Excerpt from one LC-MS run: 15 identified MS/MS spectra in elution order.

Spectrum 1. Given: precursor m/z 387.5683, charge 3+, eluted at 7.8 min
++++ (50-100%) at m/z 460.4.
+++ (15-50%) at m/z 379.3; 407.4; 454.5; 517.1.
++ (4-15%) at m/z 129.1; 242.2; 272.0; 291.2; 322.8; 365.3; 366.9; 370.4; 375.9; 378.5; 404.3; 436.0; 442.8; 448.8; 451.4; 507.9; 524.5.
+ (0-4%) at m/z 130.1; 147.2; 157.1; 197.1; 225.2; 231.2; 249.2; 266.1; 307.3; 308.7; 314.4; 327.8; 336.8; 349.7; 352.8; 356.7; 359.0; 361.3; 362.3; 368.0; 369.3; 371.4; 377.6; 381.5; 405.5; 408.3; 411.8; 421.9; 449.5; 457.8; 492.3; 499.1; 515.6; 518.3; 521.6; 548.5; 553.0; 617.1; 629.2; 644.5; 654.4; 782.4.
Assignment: LKHQHIIGSK 0.99
Mods: none
Chemical formula: C52H89N17O13
Mass error: +0.4 ppm
Bond coverage: 8 of 9
Observed mass: 1159.683 Da
Peak labels: y8++ at 460.4; b3 or b6++ at 379.3; y4 at 404.3; y1-H2O at 129.1; y9++ at 524.5; b2 at 242.2; b9++ at 507.9; b5++ at 322.8; y3 at 291.2; b7++ at 436.0; y6 at 654.4; y6++ at 327.8; y4 13C at 405.5; b3-H2O at 361.3; y7 at 782.4; b5 at 644.5

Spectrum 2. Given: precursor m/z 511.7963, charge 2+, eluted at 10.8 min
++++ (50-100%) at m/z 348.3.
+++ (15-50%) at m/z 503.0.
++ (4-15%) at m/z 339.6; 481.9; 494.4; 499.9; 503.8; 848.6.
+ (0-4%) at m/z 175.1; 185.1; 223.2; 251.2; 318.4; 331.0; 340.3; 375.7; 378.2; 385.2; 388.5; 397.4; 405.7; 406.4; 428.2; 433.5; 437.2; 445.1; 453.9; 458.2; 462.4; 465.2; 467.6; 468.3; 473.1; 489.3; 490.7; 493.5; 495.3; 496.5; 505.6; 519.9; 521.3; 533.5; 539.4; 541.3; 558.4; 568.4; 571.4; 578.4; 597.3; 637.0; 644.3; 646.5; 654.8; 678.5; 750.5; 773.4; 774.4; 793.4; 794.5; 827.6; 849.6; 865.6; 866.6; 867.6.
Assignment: VIDHLNRR 0.99
Mods: none
Chemical formula: C43H75N17O12
Mass error: -0.1 ppm
Bond coverage: 5 of 7
Observed mass: 1021.578 Da
Peak labels: y5++ at 348.3; prec-H2O++ at 503.0; y5-NH3++ or y5-H2O++ at 339.6; b7 at 848.6; y6-NH3 at 793.4; y1 at 175.1; y3-NH3 at 428.2; y4-NH3 at 541.3; y2 at 331.0; y6++ at 405.7; y3 at 445.1; b7 13C at 849.6; y6-NH3 13C at 794.5

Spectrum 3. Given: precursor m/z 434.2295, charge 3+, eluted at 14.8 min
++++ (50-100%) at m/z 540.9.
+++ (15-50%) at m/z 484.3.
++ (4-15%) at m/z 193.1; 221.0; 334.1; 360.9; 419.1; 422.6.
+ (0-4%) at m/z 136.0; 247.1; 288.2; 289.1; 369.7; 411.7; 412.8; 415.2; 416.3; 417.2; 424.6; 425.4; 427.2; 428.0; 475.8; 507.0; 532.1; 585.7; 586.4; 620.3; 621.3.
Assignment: GYLNDQGIHKR 0.90
Mods: none
Chemical formula: C56H89N19O17
Mass error: -1.3 ppm
Bond coverage: 4 of 10
Observed mass: 1299.667 Da
Peak labels: y9++ at 540.9; y8++ at 484.3; a2 at 193.1; b2 or y3++ at 221.0; b3 at 334.1; y6++ at 369.7; immonium Y at 136.0; y7++ at 427.2

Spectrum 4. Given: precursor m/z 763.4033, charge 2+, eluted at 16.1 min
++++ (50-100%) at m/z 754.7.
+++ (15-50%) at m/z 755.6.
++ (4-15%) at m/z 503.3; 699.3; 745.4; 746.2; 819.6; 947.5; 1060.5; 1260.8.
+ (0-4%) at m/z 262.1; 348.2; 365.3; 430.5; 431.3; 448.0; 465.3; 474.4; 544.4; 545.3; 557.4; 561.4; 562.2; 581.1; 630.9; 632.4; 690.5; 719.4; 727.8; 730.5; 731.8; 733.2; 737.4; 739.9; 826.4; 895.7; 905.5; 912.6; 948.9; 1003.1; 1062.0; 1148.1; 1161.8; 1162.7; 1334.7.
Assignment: QHVTIKEEEAVSR 0.99
Mods: none
Chemical formula: C64H108N20O23
Mass error: +1.6 ppm
Bond coverage: 3 of 12
Observed mass: 1524.792 Da
Peak labels: prec-H2O++ at 754.7; y9 at 1060.5; y11 at 1260.8; y10 at 1161.8; y10 13C at 1162.7

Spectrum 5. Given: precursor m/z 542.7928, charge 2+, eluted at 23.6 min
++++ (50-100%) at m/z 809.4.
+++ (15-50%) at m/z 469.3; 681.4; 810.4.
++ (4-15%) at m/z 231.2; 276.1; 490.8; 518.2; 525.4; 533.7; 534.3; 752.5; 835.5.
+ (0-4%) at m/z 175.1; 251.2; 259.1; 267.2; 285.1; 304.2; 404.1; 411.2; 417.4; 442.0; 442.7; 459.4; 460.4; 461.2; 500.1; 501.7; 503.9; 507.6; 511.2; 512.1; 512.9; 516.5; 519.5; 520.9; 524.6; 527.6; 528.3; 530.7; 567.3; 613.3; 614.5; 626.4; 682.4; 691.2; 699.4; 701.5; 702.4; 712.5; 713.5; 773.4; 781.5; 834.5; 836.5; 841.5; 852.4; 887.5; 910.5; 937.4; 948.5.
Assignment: FKGAYTIER 0.99
Mods: none
Chemical formula: C50H77N13O14
Mass error: -0.2 ppm
Bond coverage: 6 of 8
Observed mass: 1083.571 Da
Peak labels: y7 at 809.4; y8++ at 469.3; y7 13C at 810.4; y5 at 681.4; b2 at 276.1; prec-H2O++ at 533.7; y4 at 518.2; y6 at 752.5; b4 at 404.1; y5 13C at 682.4; b5 at 567.3; y8-H2O++ at 460.4; y3 at 417.4

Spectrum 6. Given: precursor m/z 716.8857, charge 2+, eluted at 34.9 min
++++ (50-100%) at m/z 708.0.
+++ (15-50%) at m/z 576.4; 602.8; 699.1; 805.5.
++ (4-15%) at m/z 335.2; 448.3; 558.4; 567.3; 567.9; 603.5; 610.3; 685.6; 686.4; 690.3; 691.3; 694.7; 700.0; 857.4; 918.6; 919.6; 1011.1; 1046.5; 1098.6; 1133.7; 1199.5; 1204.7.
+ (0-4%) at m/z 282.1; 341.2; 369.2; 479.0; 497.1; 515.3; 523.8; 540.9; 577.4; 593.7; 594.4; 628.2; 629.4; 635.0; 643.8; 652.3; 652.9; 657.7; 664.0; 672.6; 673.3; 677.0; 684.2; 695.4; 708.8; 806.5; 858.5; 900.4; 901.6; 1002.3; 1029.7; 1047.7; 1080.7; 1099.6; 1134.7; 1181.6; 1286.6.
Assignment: EVASQINDKLTSK 0.99
Mods: none
Chemical formula: C60H105N17O23
Mass error: -0.1 ppm
Bond coverage: 8 of 12
Observed mass: 1431.757 Da
Peak labels: prec-H2O++ at 708.0; y11++ at 602.8; y7 at 805.5; y5 at 576.4; y8 at 918.6; y10++ at 567.3; y10 at 1133.7; y11 at 1204.7; y8 13C at 919.6; b8 at 857.4; y3 at 335.2; y4 at 448.3; b10 at 1098.6; b6-H2O at 610.3; y9 at 1046.5; y7 13C at 806.5; b5 at 515.3; y9-NH3 at 1029.7; b10-H2O at 1080.7; y6-H2O at 673.3; b6 at 628.2; y5 13C at 577.4; b3-H2O at 282.1; y10 13C at 1134.7; b10 13C at 1099.6; b11-H2O at 1181.6; b8 13C at 858.5; b4-H2O at 369.2

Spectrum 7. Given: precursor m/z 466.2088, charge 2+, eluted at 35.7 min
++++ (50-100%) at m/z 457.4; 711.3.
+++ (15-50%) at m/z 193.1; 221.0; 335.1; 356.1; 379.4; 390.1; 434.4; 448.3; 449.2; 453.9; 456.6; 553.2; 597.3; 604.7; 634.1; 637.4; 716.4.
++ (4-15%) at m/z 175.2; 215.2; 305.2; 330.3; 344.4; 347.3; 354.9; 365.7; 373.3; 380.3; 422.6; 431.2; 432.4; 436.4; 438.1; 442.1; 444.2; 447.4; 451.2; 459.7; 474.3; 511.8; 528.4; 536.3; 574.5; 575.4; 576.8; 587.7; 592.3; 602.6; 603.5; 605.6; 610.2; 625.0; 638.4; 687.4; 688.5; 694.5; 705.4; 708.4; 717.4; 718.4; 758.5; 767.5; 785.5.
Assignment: GYNMSGFR 0.99
Mods: none
Chemical formula: C40H58N12O12S
Mass error: +1.4 ppm
Bond coverage: 5 of 7
Observed mass: 930.403 Da
Peak labels: prec-H2O++ at 457.4; y6 at 711.3; y3 at 379.4; y5 at 597.3; b3 at 335.1; y4-NH3 or b4-NH3 at 449.2; a2 at 193.1; y6++ at 356.1; b2 at 221.0; b5 at 553.2; y3 13C at 380.3; y1 at 175.2; b6-H2O at 592.3; b6 at 610.2; y2-NH3 at 305.2

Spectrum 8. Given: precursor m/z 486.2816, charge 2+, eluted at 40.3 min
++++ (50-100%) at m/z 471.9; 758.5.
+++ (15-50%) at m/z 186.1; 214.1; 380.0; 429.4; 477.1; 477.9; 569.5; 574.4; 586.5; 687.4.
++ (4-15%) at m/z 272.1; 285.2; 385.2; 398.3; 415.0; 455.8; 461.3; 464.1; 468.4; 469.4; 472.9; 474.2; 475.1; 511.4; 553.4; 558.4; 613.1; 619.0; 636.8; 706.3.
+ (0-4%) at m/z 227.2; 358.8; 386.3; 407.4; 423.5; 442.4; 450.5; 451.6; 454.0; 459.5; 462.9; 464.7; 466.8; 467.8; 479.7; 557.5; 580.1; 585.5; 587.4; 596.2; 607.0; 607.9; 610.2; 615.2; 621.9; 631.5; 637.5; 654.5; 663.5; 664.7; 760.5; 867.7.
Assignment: NVALLNEAK 0.95
Mods: none
Chemical formula: C42H74N12O14
Mass error: +4.0 ppm
Bond coverage: 5 of 8
Observed mass: 970.549 Da
Peak labels: y7 at 758.5; y8++ at 429.4; a2 at 186.1; y5 at 574.4; y7++ at 380.0; prec-H2O++ at 477.1; b2 at 214.1; y6 at 687.4; b3 at 285.2; b4 at 398.3; y4 at 461.3; b5 at 511.4

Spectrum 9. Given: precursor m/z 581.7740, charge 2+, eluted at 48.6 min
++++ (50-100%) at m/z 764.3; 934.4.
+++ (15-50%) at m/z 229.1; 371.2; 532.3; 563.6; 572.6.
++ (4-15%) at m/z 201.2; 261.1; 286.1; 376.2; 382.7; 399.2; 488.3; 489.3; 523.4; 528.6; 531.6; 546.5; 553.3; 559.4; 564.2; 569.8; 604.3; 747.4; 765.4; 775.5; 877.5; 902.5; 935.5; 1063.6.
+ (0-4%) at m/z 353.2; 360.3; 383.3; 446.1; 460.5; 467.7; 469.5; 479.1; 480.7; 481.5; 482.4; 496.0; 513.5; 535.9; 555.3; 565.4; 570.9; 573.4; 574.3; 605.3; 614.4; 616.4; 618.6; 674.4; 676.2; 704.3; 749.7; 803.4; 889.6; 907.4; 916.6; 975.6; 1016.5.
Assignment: VEGIC[Carbamidomethyl]DIDGGK 0.99
Mods: carbamidomethylation on C5
Chemical formula: C47H79N13O19S
Mass error: -0.1 ppm
Bond coverage: 9 of 10
Observed mass: 1161.533 Da
Peak labels: y9 at 934.4; y7 at 764.3; prec-H2O++ at 572.6; b2 at 229.1; a4 at 371.2; y10++ at 532.3; y6 at 604.3; b4 at 399.2; b3 at 286.1; y5 at 489.3; a2 at 201.2; y9 13C at 935.5; y10-H2O++ at 523.4; y7 13C at 765.4; b5 at 559.4; y4 at 376.2; y8 at 877.5; b8 at 902.5; y10 at 1063.6; y3 at 261.1; y7++ at 382.7; y7-NH3 at 747.4; y9++ at 467.7; b6 at 674.4; b10 at 1016.5; y6 13C at 605.3

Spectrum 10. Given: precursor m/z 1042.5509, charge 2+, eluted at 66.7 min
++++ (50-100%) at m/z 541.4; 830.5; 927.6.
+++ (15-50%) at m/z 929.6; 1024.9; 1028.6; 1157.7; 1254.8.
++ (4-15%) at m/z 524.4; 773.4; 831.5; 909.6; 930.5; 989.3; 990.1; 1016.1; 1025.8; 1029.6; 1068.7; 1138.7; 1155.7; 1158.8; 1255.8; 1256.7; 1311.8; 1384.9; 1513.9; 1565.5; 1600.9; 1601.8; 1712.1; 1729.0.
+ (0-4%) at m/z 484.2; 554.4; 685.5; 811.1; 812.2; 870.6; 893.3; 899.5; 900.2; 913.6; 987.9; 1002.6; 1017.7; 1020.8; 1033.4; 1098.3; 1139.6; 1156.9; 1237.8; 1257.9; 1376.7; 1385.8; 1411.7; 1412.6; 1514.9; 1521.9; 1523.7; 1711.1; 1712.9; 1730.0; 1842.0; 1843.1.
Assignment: NKLQSEQVEVVGPIQMER 0.90
Mods: none
Chemical formula: C88H150N26O30S
Mass error: +6.7 ppm
Bond coverage: 11 of 17
Observed mass: 2083.087 Da
Peak labels: b8 at 927.6; y7 at 830.5; b11 at 1254.8; y10 at 1157.7; y8 at 929.6; y9 at 1028.6; y7 13C at 831.5; b11 13C at 1255.8; y15 at 1729.0; y14 at 1600.9; b10 at 1155.7; y12 at 1384.9; y14 13C at 1601.8; y6 at 773.4; b12 at 1311.8; y13 at 1513.9; y9 13C at 1029.6; b10-NH3 at 1138.7; y8 13C at 930.5; b8-H2O at 909.6; y10 13C at 1158.8; y12 13C at 1385.8; b5-NH3 at 554.4; y16 13C at 1843.1; y16 at 1842.0; y13 13C at 1514.9; b10 13C at 1156.9; b14 at 1521.9; y15-H2O at 1711.1; a8 at 899.5; y15 13C at 1730.0; b11-NH3 at 1237.8

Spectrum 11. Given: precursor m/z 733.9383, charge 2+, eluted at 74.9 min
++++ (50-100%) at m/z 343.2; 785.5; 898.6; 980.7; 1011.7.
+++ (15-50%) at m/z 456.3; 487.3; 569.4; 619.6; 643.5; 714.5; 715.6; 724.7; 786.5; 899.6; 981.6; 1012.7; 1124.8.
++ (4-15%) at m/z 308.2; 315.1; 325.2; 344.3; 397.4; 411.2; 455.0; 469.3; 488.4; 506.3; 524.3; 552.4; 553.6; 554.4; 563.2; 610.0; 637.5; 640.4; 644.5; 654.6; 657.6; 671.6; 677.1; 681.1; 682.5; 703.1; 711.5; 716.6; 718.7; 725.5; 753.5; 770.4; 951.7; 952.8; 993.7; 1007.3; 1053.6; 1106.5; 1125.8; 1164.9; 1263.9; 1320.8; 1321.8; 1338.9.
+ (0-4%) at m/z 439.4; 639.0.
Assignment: NDLIILAARPSVGK 0.99
Mods: none
Chemical formula: C65H115N19O19
Mass error: +0.3 ppm
Bond coverage: 11 of 13
Observed mass: 1465.862 Da
Peak labels: y10 at 1011.7; y9 at 898.6; y8 at 785.5; b3 at 343.2; b9 at 980.7; y7 at 714.5; y12++ at 619.6; b4 at 456.3; y10 13C at 1012.7; y5 at 487.3; y9 13C at 899.6; y6 at 643.5; y11 at 1124.8; y7 13C at 715.6; b9 13C at 981.6; y8 13C at 786.5; b5 at 569.4; y11++ at 563.2; y10++ at 506.3; b6 at 682.5; b12 at 1263.9; a3 at 315.1; y11 13C at 1125.8; y10-H2O at 993.7; b5-NH3 at 552.4; y6 13C at 644.5; b13 at 1320.8; b13 13C at 1321.8; b3-H2O at 325.2; a6 at 654.6; y5-H2O at 469.3; y5 13C at 488.4; y13++ at 677.1; b7 at 753.5; b4-NH3 at 439.4

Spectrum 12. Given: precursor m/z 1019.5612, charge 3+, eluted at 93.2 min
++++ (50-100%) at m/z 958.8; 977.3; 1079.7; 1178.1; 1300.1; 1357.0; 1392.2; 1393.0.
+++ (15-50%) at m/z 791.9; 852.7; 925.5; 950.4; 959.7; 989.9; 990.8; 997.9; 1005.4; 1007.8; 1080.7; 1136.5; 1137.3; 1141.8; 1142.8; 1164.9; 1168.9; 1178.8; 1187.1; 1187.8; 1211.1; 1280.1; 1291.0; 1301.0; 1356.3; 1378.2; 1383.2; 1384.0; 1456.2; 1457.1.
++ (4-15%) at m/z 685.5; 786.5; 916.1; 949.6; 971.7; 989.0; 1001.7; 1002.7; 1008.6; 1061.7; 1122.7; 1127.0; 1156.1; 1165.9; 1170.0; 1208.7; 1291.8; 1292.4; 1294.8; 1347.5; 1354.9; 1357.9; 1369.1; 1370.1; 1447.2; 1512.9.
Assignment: ETIRHPETDEIIIRPDELITPEIAKK 0.90
Mods: none
Chemical formula: C135H226N36O44
Mass error: +2.1 ppm
Bond coverage: 13 of 25
Observed mass: 3055.662 Da
Peak labels: b22++ at 1300.1; b16++ at 958.8; b24++ at 1392.2; y23++ at 1357.0; b18++ at 1079.7; b19++ at 1136.5; b25++ at 1456.2; y17++ at 989.9; b20++ at 1187.1; b23++ at 1356.3; y10 at 1141.8; b14++ at 852.7; y16++ at 925.5; y21++ at 1211.1; y10 13C at 1142.8; b10 at 1208.7; y6 at 685.5; b16-H2O++ at 949.6; y7 at 786.5

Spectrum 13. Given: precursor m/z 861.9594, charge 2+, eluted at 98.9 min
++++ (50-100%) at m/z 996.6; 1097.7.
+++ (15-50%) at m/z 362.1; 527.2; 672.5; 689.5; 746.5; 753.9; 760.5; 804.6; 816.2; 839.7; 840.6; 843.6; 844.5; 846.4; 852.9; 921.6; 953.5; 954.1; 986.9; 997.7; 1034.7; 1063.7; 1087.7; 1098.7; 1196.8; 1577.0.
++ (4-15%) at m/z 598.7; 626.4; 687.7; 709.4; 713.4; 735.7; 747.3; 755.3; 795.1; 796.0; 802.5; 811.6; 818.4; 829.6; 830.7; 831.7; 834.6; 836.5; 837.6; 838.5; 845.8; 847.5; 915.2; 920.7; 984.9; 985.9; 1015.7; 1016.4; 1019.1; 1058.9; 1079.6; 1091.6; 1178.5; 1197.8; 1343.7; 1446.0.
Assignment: DTYFVTHGLGSITALK 0.99
Mods: none
Chemical formula: C79H123N19O24
Mass error: +3.1 ppm
Bond coverage: 11 of 15
Observed mass: 1721.904 Da
Peak labels: y11 at 1097.7; y10 at 996.6; y15++ at 804.6; y12 at 1196.8; b9 at 1034.7; prec-H2O++ at 852.9; y13++ or y7-NH3 at 672.5; y7 at 689.5; y11 13C at 1098.7; b3-H2O at 362.1; y14++ at 753.9; b4 at 527.2; b7-H2O at 846.4; y10 13C at 997.7; b8 at 921.6; b15 at 1577.0; y8 at 802.5; y12 13C at 1197.8; b10 at 1091.6; y13 at 1343.7; a7 at 836.5; b6-H2O at 709.4; b5 at 626.4; b11 at 1178.5; y11-H2O at 1079.6

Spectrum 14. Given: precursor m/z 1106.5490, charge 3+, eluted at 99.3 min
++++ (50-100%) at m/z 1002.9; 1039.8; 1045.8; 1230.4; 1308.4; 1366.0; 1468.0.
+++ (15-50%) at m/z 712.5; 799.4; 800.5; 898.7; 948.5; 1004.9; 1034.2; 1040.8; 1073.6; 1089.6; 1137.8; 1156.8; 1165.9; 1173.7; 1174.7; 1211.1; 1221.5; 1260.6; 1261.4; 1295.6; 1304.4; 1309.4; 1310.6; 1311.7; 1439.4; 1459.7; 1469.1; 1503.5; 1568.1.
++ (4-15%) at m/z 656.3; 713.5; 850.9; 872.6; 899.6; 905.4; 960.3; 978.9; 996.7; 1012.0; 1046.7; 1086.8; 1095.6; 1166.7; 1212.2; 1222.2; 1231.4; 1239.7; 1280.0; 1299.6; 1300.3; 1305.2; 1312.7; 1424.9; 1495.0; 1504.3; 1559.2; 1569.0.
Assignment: AIEAGFDGVEIHGANHYLIHQFVSPYYNR 0.90
Mods: none
Chemical formula: C153H217N41O43
Mass error: +6.0 ppm
Bond coverage: 7 of 28
Observed mass: 3316.625 Da
Peak labels: y8 at 1045.8; y6 at 799.4; y5 at 712.5; y9 at 1173.7; b23++ at 1260.6; y6 13C at 800.5; y7 at 898.7; y8 13C at 1046.7; y5 13C at 713.5; b12 at 1239.7; y16++ at 1012.0

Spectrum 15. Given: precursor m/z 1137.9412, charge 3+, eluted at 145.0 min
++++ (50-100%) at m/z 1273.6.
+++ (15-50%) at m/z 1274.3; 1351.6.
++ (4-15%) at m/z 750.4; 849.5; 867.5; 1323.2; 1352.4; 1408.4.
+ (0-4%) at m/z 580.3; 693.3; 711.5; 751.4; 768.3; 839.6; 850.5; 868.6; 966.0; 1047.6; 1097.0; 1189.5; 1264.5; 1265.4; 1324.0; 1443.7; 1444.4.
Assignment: SYFEALGVPAGQVYPIAYEKDAIELIADKIK 0.90
Mods: none
Chemical formula: C160H247N35O47
Mass error: +0.1 ppm
Bond coverage: 6 of 30
Observed mass: 3410.802 Da
Peak labels: y23++ at 1273.6; y25++ at 1351.6; y24++ at 1323.2; b8 at 867.5; b7-H2O at 750.4; b5-H2O at 580.3; y27++ at 1443.7; b8 13C at 868.6; b7 at 768.3; y17++ at 966.0; y21++ at 1189.5; b7-H2O 13C at 751.4

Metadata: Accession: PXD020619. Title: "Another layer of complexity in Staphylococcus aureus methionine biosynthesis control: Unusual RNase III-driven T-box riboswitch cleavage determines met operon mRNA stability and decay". The analysed material came from Staphylococcus aureus subsp. aureus str. Newman. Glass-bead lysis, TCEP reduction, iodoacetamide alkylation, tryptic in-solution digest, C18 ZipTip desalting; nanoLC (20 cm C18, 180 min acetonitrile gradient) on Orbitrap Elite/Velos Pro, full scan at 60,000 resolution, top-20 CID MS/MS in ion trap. Enzyme used for proteolysis: trypsin. Which fragmentation method? CID. Fragment masses are of low resolution, good to about 0.5 m/z.